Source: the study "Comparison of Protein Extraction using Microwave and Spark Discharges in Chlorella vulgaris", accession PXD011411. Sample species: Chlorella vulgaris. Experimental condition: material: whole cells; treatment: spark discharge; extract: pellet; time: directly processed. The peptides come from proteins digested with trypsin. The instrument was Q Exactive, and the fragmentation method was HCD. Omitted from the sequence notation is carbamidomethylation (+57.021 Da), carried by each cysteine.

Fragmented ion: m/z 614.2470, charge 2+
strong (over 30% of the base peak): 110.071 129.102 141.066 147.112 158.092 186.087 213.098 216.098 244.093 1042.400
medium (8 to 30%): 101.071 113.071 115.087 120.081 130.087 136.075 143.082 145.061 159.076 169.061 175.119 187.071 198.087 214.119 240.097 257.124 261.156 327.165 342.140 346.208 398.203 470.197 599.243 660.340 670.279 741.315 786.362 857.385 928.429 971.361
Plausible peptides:
1. NAADDAAEGAEHG (confidence 99%)
Modified residues: none; Elemental formula: C47H70N16O23; Precursor error: -0.4 ppm; Share of listed intensity explained: 55%; Bonds covered: 8 of 12; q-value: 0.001; Protein: Uncharacterized protein (D9Q98_001400, A0A9D4TZZ6); Protein's organism: Chlorella vulgaris; Order not shown by the fragments: N1-A2, G9-A10, H12-G13
Ions assigned: 110.071 = imm H, 115.087 = AA-CO internal, 143.082 = AA internal, 158.092 = a2, 159.076 = AD-CO internal, 169.061 = b2-NH3, 186.087 = b2, 187.071 = AD internal, 213.098 = y2, 240.097 = b3-NH3, 257.124 = b3, 342.140 = y3, 470.197 = y5, 599.243 = y6, 670.279 = y7, 741.315 = y8, 971.361 = y10, 1042.400 = y11